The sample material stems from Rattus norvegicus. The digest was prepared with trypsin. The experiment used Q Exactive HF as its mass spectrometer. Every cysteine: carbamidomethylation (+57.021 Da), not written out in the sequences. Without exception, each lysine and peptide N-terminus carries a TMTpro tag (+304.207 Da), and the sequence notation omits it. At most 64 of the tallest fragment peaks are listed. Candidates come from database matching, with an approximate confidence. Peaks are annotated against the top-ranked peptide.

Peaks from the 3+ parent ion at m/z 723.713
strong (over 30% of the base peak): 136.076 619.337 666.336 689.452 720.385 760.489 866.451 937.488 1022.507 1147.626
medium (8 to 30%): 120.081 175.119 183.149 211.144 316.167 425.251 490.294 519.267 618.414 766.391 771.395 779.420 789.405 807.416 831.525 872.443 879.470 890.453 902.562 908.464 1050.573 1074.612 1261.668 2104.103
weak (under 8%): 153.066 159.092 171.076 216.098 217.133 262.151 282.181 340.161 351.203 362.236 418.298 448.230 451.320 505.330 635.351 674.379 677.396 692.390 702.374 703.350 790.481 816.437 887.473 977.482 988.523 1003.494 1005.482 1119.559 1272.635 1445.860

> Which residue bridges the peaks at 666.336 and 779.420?
Observed 113.084, residue mass 113.084, matched to leucine or isoleucine (L/I).

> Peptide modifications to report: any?
No, none to report.

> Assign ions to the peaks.
175.119 is y1 +R, 262.151 is y2 +S, 448.230 is y3 +W, 519.267 is y4 +A, 666.336 is y5 +F, 779.420 is y6 +I, 866.451 is y7 +S, 937.488 is y8 +A, 1050.573 is y9 +I, 1147.626 is y10 +P, 1261.668 is y11 +N, 362.236 is b1 +G, 490.294 is b2 +Q, 619.337 is b3 +E, 720.385 is b4 +T, 807.416 is b5 +S, 908.464 is b6 +T, 1022.507 is b7 +N, 1119.559 is b8 +P, 702.374 is b4-H2O, 789.405 is b5-H2O, 890.453 is b6-H2O, 1005.482 is b7-NH3, 692.390 is a4, 183.149 is PI-CO internal, 211.144 is PI internal, 216.098 is TN internal, 282.181 is PIA internal, 120.081 is Imm-F, 159.092 is Imm-W

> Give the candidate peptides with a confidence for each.
* GQETSTNPIASIFAWSR	99%

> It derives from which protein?
Isocitrate dehydrogenase [NADP] cytoplasmic (Idh1, P41562), residues 322 to 338 (shared; other genes: 1).

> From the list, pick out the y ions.
y1, y2, y3, y4, y5, y6, y7, y8, y9, y10 and y11.

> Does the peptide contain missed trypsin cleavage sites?
No.

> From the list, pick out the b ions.
b1, b2, b3, b4, b5, b6, b7 and b8.